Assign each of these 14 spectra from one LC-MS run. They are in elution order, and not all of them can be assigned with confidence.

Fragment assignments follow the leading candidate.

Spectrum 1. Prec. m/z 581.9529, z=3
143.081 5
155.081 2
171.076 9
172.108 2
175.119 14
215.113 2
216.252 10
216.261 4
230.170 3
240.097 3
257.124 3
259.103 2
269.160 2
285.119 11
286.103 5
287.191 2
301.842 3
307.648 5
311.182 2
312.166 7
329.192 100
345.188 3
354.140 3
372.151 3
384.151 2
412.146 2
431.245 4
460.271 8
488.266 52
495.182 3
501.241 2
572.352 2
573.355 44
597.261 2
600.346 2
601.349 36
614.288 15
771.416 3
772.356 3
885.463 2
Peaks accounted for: 175.12 y1, 329.19 y3, 501.24 y5, 614.29 y6, 307.65 y6++, 772.36 y8, 287.19 b1, 431.25 b3, 488.27 b4, 601.35 b5, 771.42 b7, 885.46 b8, 215.11 y2-NH3, 311.18 y3-H2O, 312.17 y3-NH3, 597.26 y6-NH3, 460.27 a4, 573.36 a5, 143.08 internal-P[Oxidation]G-CO, 155.08 internal-PG, 171.08 internal-P[Oxidation]G, 259.10 internal-GNS, 285.12 internal-P[Oxidation]GN, 286.10 internal-P[Oxidation]GD, 372.15 internal-P[Oxidation]GNS, 230.17 tag ion
Sequence: [TMT6plex]-GSGGIP[Oxidation]GNSGTP[Oxidation]GDPGR - leaning

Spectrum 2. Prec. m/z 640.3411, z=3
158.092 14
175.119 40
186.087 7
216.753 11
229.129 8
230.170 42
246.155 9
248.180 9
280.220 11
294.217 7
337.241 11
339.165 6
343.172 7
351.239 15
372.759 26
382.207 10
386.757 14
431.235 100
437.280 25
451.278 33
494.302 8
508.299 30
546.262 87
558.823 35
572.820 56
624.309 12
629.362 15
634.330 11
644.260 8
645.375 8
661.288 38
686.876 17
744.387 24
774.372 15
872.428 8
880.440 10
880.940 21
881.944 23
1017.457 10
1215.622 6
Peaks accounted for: 175.12 y1, 246.16 y2, 431.24 y4, 546.26 y5, 661.29 y6, 774.37 y7, 1017.46 y9, 294.22 b1++, 351.24 b2++, 386.76 b3++, 451.28 b4++, 508.30 b5++, 572.82 b6++, 629.36 b7++, 686.88 b8++, 744.39 b9++, 158.09 y1-NH3, 229.13 y2-NH3, 343.17 y3-NH3, 644.26 y6-NH3, 634.33 precursor-NH3+++, 186.09 internal-NA, 230.17 tag ion
Sequence: [TMT6plex]-K[TMT6plex]NAENELN[Deamidated]DANAR picked at isotope +1 - fairly confident
Theoretical neutral mass: 1916.9958 Da

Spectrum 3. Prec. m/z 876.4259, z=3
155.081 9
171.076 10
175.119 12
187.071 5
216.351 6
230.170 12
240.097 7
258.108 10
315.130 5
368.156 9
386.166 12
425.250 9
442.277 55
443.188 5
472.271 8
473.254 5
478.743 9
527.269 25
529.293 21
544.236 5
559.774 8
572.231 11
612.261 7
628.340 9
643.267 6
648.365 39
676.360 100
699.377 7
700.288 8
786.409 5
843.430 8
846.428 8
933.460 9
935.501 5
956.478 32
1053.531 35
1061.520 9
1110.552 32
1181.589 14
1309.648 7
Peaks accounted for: 175.12 y1, 442.28 y4, 628.34 y6, 699.38 y7, 786.41 y8, 843.43 y9, 956.48 y10, 478.74 y10++, 1053.53 y11, 527.27 y11++, 1110.55 y12, 1181.59 y13, 1309.65 y15, 472.27 b3, 529.29 b4, 676.36 b5, 846.43 b7, 933.46 b8, 1061.52 b9, 425.25 y4-NH3, 648.37 a5, 155.08 internal-GP, 171.08 internal-P[Oxidation]G, 187.07 internal-GE, 240.10 internal-P[Oxidation]GS-H2O, 258.11 internal-P[Oxidation]GS, 315.13 internal-QGE, 386.17 internal-P[Oxidation]GSQ, 443.19 internal-P[Oxidation]GSQG, 572.23 internal-P[Oxidation]GSQGE, 230.17 tag ion
Sequence: [TMT6plex]-GANGFP[Oxidation]GSQGEAGAAGPP[Oxidation]GSAGEPGLR - leaning

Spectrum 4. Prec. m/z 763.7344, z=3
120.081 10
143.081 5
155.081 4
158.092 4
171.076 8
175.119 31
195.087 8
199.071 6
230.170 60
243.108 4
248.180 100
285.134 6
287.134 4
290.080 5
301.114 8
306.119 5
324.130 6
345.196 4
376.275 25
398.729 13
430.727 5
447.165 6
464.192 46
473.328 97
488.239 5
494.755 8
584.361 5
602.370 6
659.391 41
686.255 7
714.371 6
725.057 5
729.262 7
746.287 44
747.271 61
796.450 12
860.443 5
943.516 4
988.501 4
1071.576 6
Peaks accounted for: 376.28 y1, 473.33 y2, 602.37 y3, 659.39 y4, 796.45 y5, 398.73 y5++, 943.52 y6, 1071.58 y8, 345.20 b1, 584.36 y3-H2O, 306.12 internal-HGE-H2O, 324.13 internal-HGE, 120.08 Imm-F, 230.17 tag ion
Sequence: [TMT6plex]-DPSAGGFNQLGAFHGEPK[TMT6plex] picked at isotope +2 - confident
Theoretical neutral mass: 2286.1799 Da

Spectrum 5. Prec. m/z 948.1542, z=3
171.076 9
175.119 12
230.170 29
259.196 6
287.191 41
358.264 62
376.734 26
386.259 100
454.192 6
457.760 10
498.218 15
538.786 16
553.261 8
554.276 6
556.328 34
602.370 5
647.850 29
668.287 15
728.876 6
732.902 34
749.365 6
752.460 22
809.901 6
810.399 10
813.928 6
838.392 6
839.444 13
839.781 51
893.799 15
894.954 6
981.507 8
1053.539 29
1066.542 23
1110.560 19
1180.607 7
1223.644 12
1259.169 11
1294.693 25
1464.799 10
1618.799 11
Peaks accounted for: 602.37 y3, 287.19 b1, 749.37 b5, 358.26 y1-H2O, 981.51 y13-H2O++, 259.20 a1, 230.17 tag ion
Sequence: [TMT6plex]-GGFEEIAGYHGYPN[Deamidated]K[TMT6plex]C[Carbamidomethyl]PEK[TMT6plex] picked at isotope +1 - doubtful

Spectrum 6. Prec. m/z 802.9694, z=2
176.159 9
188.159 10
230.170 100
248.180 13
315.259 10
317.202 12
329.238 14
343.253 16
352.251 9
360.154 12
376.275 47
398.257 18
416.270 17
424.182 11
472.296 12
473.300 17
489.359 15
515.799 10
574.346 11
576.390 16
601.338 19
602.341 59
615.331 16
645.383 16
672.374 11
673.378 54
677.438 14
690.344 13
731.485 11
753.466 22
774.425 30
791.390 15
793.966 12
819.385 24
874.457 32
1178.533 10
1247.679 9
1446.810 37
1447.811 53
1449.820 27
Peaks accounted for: 376.28 y1, 489.36 y2, 731.49 y4, 317.20 b1, 416.27 b2, 874.46 b6, 615.33 b9++, 398.26 b2-H2O, 793.97 precursor-H2O++, 230.17 tag ion
Sequence: [TMT6plex]-SVAHIDELIK[TMT6plex], carrying a sodium ion in place of a proton (+21.982 Da) at an undetermined site - fairly confident

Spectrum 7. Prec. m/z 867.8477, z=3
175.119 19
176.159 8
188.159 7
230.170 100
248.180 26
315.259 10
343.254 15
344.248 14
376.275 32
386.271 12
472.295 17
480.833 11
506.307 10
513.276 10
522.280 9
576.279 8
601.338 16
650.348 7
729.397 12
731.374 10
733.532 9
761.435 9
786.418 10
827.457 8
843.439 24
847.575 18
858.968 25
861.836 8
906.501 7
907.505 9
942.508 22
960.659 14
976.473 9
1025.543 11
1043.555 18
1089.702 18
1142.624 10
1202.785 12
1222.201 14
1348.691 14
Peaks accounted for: 376.28 y1, 733.53 y2, 847.58 y3, 960.66 y4, 480.83 y4++, 1089.70 y5, 1202.79 y6, 343.25 b1, 472.30 b2, 601.34 b3, 729.40 b4, 786.42 b5, 843.44 b6, 942.51 b7, 1043.56 b8, 1142.62 b9, 1025.54 b8-H2O, 315.26 a1, 861.84 precursor-NH3+++, 230.17 tag ion
Sequence: [TMT6plex]-LEEQGGVTVQQIEINK[TMT6plex]K[TMT6plex] picked at isotope +1 - confident
Theoretical neutral mass: 2599.5154 Da

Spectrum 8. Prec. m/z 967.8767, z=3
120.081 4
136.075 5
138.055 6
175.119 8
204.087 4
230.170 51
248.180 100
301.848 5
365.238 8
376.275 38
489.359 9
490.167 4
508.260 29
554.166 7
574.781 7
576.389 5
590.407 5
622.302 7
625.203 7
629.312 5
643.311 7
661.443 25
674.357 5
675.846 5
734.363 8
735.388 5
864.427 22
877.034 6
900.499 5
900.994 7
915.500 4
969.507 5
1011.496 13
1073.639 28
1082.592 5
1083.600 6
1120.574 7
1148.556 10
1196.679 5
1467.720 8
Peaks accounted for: 175.12 y1, 508.26 b2, 622.30 b3, 735.39 b4, 864.43 b5, 1011.50 b6, 1148.56 b7, 574.78 b7++, 643.31 b8++, 1467.72 b10-H2O, 734.36 b10-H2O++, 365.24 a1, 120.08 Imm-F, 136.08 Imm-Y, 230.17 tag ion
Sequence: [TMT6plex]-YDNLEFHHLSIPSLDATLK[TMT6plex]AR picked at isotope +3 - fairly confident
Theoretical neutral mass: 2897.5805 Da

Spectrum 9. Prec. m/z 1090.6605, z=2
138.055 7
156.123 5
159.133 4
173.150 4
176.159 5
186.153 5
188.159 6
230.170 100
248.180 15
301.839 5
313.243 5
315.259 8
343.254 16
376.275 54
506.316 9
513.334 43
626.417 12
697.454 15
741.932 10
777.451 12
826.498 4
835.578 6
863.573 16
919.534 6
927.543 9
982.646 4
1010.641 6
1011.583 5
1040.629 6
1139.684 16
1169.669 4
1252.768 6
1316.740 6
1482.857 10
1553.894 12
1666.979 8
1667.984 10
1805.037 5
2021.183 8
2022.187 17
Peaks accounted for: 376.28 y1, 513.33 y2, 626.42 y3, 697.45 y4, 826.50 y5, 927.54 y6, 1040.63 y7, 1169.67 y8, 1316.74 y9, 343.25 b1, 506.32 b2, 863.57 b3, 1010.64 b4, 1139.68 b5, 1252.77 b6, 1482.86 b8, 741.93 b8++, 1553.89 b9, 777.45 b9++, 1666.98 b10, 315.26 a1, 835.58 a3, 982.65 a4, 230.17 tag ion, 1667.98 b10 13C
Sequence: [TMT6plex]-LYK[TMT6plex]FEITEALHK[TMT6plex] picked at isotope +1 - confident
Theoretical neutral mass: 2178.3021 Da

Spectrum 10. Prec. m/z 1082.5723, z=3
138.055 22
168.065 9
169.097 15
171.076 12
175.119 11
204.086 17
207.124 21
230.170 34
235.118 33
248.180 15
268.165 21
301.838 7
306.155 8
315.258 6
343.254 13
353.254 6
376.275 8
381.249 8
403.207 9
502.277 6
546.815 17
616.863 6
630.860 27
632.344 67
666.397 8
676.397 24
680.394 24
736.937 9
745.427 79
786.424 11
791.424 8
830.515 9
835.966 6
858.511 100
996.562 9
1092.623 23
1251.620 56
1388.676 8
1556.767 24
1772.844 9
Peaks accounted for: 175.12 y1, 676.40 y6, 791.42 y7, 1251.62 y11, 1388.68 y12, 1556.77 y14, 1772.84 y16, 343.25 b1, 632.34 b4, 745.43 b5, 858.51 b6, 1092.62 b8, 546.82 b8++, 630.86 b10++, 680.39 b11++, 736.94 b12++, 835.97 b14-H2O++, 315.26 a1, 830.52 a6, 169.10 internal-PA, 207.12 internal-PH-CO, 235.12 internal-PH, 268.17 internal-PAV, 306.16 internal-HPA, 381.25 internal-PAVI, 403.21 internal-PHPA, 502.28 internal-PHPAV, 230.17 tag ion
Sequence: [TMT6plex]-LSSDLIPHPAVISEPAHPSFEDVTTSLR picked at isotope +1 - confident
Theoretical neutral mass: 3243.6978 Da

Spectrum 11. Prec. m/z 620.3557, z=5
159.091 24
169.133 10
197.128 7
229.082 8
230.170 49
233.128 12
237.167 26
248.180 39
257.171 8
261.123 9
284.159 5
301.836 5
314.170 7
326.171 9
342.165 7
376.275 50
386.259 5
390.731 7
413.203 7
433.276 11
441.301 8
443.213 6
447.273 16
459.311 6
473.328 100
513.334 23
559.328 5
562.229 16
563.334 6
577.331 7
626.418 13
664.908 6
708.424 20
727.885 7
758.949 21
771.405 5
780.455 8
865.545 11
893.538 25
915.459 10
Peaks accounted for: 376.28 y1, 473.33 y2, 237.17 y2++, 780.46 b6, 390.73 b6++, 893.54 b7, 447.27 b7++, 577.33 b9++, 727.89 b11++, 865.55 a7, 169.13 internal-PV-CO, 197.13 internal-PV, 233.13 internal-PY-CO, 261.12 internal-PY, 284.16 internal-PVS, 413.20 internal-PVSE, 441.30 internal-TK[TMT6plex]-H2O, 459.31 internal-TK[TMT6plex], 562.23 internal-PYWD, 159.09 Imm-W, 230.17 tag ion
Sequence: [TMT6plex]-HGSLVGIPYWDWTK[TMT6plex]PVSELPK[TMT6plex] picked at isotope +1 - fairly confident
Theoretical neutral mass: 3095.7417 Da

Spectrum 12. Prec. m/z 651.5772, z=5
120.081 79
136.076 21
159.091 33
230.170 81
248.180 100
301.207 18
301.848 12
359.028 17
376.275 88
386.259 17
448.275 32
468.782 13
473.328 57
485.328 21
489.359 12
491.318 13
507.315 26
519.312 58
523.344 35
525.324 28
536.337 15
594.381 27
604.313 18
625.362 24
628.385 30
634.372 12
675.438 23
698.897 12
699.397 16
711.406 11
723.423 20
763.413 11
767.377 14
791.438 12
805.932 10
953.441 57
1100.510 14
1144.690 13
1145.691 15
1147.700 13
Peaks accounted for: 376.28 y1, 473.33 y2, 468.78 b7++, 525.32 b8++, 805.93 b12++, 136.08 Imm-Y, 159.09 Imm-W, 230.17 tag ion
Sequence: [TMT6plex]-RHGSLVGIPYWDWTK[TMT6plex]PVSELPK[TMT6plex] picked at isotope +1 - tentative

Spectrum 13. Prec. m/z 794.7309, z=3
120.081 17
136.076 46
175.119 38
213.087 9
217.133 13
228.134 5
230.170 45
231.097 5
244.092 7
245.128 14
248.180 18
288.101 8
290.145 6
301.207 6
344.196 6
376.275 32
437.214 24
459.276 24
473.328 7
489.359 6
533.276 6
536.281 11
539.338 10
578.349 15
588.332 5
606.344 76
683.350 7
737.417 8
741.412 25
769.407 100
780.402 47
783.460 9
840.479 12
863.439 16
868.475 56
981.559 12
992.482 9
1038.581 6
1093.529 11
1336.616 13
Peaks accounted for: 175.12 y1, 290.15 y2, 437.21 y3, 536.28 y4, 683.35 y5, 780.40 y6, 301.21 b1, 459.28 b3, 606.34 b4, 769.41 b5, 868.48 b6, 981.56 b7, 1038.58 b8, 863.44 y7-CH4SO, 992.48 y8-CH4SO, 1093.53 y9-CH4SO, 1336.62 y12-CH4SO, 588.33 b4-H2O, 578.35 a4, 741.41 a5, 840.48 a6, 213.09 internal-ET-H2O, 217.13 internal-PF-CO, 228.13 internal-LGG, 231.10 internal-ET, 244.09 internal-GGE, 245.13 internal-PF, 344.20 internal-PFV, 120.08 Imm-F, 136.08 Imm-Y, 230.17 tag ion
Sequence: [TMT6plex]-AGTFYVLGGETEM[Oxidation]PFVFDR picked at isotope +1 - confident
Theoretical neutral mass: 2380.1612 Da

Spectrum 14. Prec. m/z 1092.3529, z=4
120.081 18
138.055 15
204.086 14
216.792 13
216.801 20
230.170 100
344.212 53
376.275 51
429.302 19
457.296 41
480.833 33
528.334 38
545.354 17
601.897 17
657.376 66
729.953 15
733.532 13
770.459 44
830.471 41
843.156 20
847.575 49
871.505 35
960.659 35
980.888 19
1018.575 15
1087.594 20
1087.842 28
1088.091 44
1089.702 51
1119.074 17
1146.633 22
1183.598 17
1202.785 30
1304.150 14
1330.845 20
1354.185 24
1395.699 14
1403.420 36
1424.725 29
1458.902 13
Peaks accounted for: 376.28 y1, 733.53 y2, 847.58 y3, 960.66 y4, 480.83 y4++, 1089.70 y5, 545.35 y5++, 1202.79 y6, 601.90 y6++, 1330.85 y7, 1458.90 y8, 729.95 y8++, 843.16 y18+++, 980.89 y22+++, 344.21 b1, 457.30 b2, 528.33 b3, 657.38 b4, 770.46 b5, 871.51 b6, 1018.58 b7, 1146.63 b8, 1424.73 b10, 1304.15 b21++, 1395.70 b23-NH3++, 429.30 a2, 1087.59 precursor-NH3++++, 120.08 Imm-F, 230.17 tag ion, 1087.84 precursor-NH3++++ 13C, 1088.09 precursor-NH3++++ 13C2
Sequence: [TMT6plex]-NLAEITFQYDQVADRLEEQGGVTVQQIEINK[TMT6plex]K[TMT6plex] picked at isotope +2 - fairly confident
Theoretical neutral mass: 4363.3632 Da

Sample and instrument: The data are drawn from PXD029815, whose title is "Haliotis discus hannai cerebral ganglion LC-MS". Taxon: Haliotis discus hannai. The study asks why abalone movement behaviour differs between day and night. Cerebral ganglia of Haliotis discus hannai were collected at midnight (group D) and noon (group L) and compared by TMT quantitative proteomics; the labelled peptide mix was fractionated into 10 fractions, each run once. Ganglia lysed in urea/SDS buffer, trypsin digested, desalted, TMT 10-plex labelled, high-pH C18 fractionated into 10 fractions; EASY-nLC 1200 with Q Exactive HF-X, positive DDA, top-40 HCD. Conditions of this sample: run type: fraction series; material: cerebral ganglion; time of day: 00:00 (group D) and 12:00 (group L) mixed in TMT set. Proteins were subjected to digestion with trypsin. MS/MS fragmentation: HCD.